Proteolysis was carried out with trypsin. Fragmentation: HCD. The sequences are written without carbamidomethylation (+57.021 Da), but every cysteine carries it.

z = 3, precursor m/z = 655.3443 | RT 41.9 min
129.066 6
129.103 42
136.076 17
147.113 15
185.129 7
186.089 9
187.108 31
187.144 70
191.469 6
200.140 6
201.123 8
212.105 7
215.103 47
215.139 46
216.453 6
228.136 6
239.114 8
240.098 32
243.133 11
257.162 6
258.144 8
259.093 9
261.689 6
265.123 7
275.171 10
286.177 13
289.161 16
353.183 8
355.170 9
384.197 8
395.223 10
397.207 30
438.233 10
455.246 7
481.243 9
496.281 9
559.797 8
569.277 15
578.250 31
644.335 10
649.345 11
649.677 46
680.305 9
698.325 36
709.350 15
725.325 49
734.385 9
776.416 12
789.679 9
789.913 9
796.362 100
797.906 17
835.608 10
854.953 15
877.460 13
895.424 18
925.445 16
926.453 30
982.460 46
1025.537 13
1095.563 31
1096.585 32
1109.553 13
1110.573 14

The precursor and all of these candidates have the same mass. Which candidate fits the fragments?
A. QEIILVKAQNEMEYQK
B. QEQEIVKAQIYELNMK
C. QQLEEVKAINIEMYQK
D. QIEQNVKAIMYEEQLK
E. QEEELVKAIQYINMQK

Answer: C

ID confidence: 0.99
Fragment matches:
  147.113 y1
  275.171 y2
  438.233 y3
  569.277 y4
  698.325 y5
  925.445 y7
  1109.553 y9
  797.906 y13^2
  129.103 y1-18
  257.162 y2-18
  258.144 y2-17
  680.305 y5-18
  239.114 b2-18
  240.098 b2-17
  353.183 b3-17
  481.243 b4-18
  709.350 b6-18
  455.246 b8-17^2
  649.345 p-18^3
  649.677 p-17^3
  136.076 imm(Y)